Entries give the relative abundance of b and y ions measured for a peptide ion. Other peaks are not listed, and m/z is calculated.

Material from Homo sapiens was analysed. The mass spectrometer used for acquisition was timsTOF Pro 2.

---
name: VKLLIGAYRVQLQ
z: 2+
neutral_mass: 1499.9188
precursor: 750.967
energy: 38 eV
masses: [1273.763, 1160.679, 1047.595, 934.510, 877.489, 695.481, 643.389, 624.444, 567.423, 228.171]
heights: [406, 458, 219, 385, 1000, 615, 656, 604, 615, 344]
annotation: ["y(11)", "y(10)", "y(9)", "y(8)", "y(7)", "b(7)", "y(5)", "b(6)", "b(5)", "b(2)"]

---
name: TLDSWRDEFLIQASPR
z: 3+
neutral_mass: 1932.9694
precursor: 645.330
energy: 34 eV
masses: [1376.684, 1263.600, 1175.605, 1150.516, 1060.579, 1003.448, 931.536, 916.968, 874.405, 860.426, 802.913, 788.394, 784.468, 759.397, 759.378, 671.383, 666.357, 632.304, 603.277, 575.762, 558.299, 502.228, 437.706, 430.241, 417.198, 392.737, 359.204, 336.195, 330.166, 279.653, 272.172, 215.139]
heights: [78, 75, 21, 128, 43, 119, 57, 90, 45, 515, 135, 57, 72, 87, 63, 222, 102, 46, 83, 82, 1000, 135, 78, 281, 40, 99, 99, 88, 79, 167, 156, 84]
annotation: ["b(11)", "b(10)", "y(10)", "b(9)", "y(9)", "b(8)", "y(8)", "y(15)++", "b(7)", "y(14)++", "y(13)++", "b(13)++", "y(7)", "y(12)++", "b(6)", "y(6)", "y(11)++", "b(10)++", "b(5)", "b(9)++", "y(5)", "b(8)++", "b(7)++", "y(4)", "b(4)", "y(7)++", "y(3)", "y(6)++", "b(3)", "y(5)++", "y(2)", "b(2)"]

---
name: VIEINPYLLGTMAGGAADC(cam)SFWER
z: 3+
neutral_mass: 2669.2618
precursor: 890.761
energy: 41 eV
masses: [1326.553, 1255.516, 1213.683, 1198.495, 1141.473, 1112.635, 1108.499, 1070.436, 1055.614, 1051.477, 999.399, 942.529, 884.372, 864.877, 829.445, 808.335, 724.341, 666.382, 663.780, 637.309, 628.262, 599.751, 569.329, 490.241, 455.286, 442.690, 342.202, 304.162, 213.160]
heights: [312, 261, 210, 301, 597, 159, 494, 727, 205, 659, 545, 824, 926, 409, 239, 432, 398, 295, 523, 381, 358, 432, 148, 676, 665, 483, 1000, 142, 443]
annotation: ["y(12)", "y(11)", "b(11)", "y(10)", "y(9)", "b(10)", "y(20)++", "y(8)", "b(9)", "y(19)++", "y(7)", "b(8)", "y(6)", "y(16)++", "b(7)", "y(15)++", "y(5)", "b(6)", "y(12)++", "y(4)", "y(11)++", "y(10)++", "b(5)", "y(3)", "b(4)", "y(6)++", "b(3)", "y(2)", "b(2)"]

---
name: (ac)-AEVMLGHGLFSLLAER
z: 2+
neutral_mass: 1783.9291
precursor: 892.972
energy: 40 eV
masses: [1297.661, 1184.577, 1142.632, 1097.545, 950.476, 837.392, 835.467, 688.399, 601.367, 488.283, 375.199]
heights: [85, 171, 52, 85, 48, 173, 487, 559, 597, 1000, 289]
annotation: ["b(12)", "b(11)", "y(10)", "b(10)", "b(9)", "b(8)", "y(7)", "y(6)", "y(5)", "y(4)", "y(3)"]

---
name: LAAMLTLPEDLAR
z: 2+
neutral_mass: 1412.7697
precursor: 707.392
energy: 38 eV
masses: [1229.656, 1158.619, 1027.578, 914.494, 813.446, 700.362, 601.338, 387.206, 359.240, 256.166]
heights: [440, 460, 310, 570, 1000, 620, 880, 700, 930, 770]
annotation: ["y(11)", "y(10)", "y(9)", "y(8)", "y(7)", "y(6)", "b(6)", "b(4)", "y(3)", "b(3)"]

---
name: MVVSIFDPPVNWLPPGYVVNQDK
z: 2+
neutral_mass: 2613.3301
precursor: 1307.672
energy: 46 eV
masses: [1498.776, 1229.652, 1199.613, 1116.568, 1019.516, 792.396, 677.369, 603.310, 504.241]
heights: [543, 1000, 593, 778, 469, 531, 259, 519, 926]
annotation: ["b(13)", "y(11)", "b(11)", "y(10)", "y(9)", "b(7)", "b(6)", "y(5)", "y(4)"]

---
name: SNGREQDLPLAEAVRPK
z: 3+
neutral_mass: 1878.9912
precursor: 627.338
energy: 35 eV
masses: [1181.591, 1110.554, 997.470, 980.589, 900.417, 896.987, 883.536, 839.965, 787.333, 770.452, 699.415, 672.306, 591.299, 570.372, 555.781, 544.247, 499.335, 499.239, 490.798, 450.712, 400.267, 394.170, 385.730, 259.104]
heights: [216, 153, 267, 640, 309, 178, 263, 313, 1000, 85, 419, 157, 157, 377, 331, 305, 360, 220, 365, 313, 157, 335, 297, 254]
annotation: ["b(11)", "b(10)", "b(9)", "y(9)", "b(8)", "y(16)++", "y(8)", "y(15)++", "b(7)", "y(7)", "y(6)", "b(6)", "b(11)++", "y(5)", "b(10)++", "b(5)", "y(4)", "b(9)++", "y(9)++", "b(8)++", "y(3)", "b(7)++", "y(7)++", "b(3)"]

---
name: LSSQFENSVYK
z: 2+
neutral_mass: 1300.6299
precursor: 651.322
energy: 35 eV
masses: [1188.553, 1101.521, 1014.489, 886.430, 739.362, 692.325, 610.320, 496.277, 409.245, 310.176]
heights: [829, 268, 792, 659, 988, 659, 902, 1000, 732, 854]
annotation: ["y(10)", "y(9)", "y(8)", "y(7)", "y(6)", "b(6)", "y(5)", "y(4)", "y(3)", "y(2)"]

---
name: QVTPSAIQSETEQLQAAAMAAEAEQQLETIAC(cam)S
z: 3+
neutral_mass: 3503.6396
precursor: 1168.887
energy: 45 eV
masses: [1520.690, 1178.536, 1041.521, 680.292, 551.249, 450.202, 337.118, 266.081]
heights: [753, 438, 101, 764, 843, 405, 876, 1000]
annotation: ["y(14)", "y(10)", "b(10)", "y(6)", "y(5)", "y(4)", "y(3)", "y(2)"]

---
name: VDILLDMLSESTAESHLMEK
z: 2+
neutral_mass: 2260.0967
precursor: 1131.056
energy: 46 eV
masses: [1348.605, 1261.573, 1132.530, 1045.498, 873.413, 800.422, 669.382, 657.339, 554.355, 520.280, 441.271]
heights: [451, 310, 859, 1000, 605, 986, 352, 676, 761, 859, 676]
annotation: ["y(12)", "y(11)", "y(10)", "y(9)", "y(7)", "b(7)", "b(6)", "y(5)", "b(5)", "y(4)", "b(4)"]

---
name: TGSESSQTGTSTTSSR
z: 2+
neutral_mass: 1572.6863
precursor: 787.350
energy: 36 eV
masses: [1199.550, 1112.518, 1025.486, 936.391, 897.427, 796.380, 778.321, 677.274, 638.310, 551.278, 450.231, 375.151]
heights: [404, 404, 333, 849, 596, 576, 404, 818, 565, 1000, 556, 495]
annotation: ["y(12)", "y(11)", "y(10)", "b(10)", "y(9)", "y(8)", "b(8)", "b(7)", "y(6)", "y(5)", "y(4)", "b(4)"]

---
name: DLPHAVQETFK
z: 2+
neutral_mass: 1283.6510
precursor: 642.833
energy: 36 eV
masses: [1056.547, 991.484, 959.495, 822.436, 761.394, 751.398, 534.267, 463.230, 395.229]
heights: [278, 611, 458, 972, 736, 722, 681, 986, 1000]
annotation: ["y(9)", "b(9)", "y(8)", "y(7)", "b(7)", "y(6)", "b(5)", "b(4)", "y(3)"]

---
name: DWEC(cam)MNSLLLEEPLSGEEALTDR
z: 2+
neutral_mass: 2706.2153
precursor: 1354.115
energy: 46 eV
masses: [1558.760, 1316.633, 1262.554, 1187.590, 1149.470, 923.302, 836.270, 591.187, 504.278, 391.194, 290.146]
heights: [97, 538, 280, 290, 333, 1000, 484, 365, 677, 720, 419]
annotation: ["y(14)", "y(12)", "b(10)", "y(11)", "b(9)", "b(7)", "b(6)", "b(4)", "y(4)", "y(3)", "y(2)"]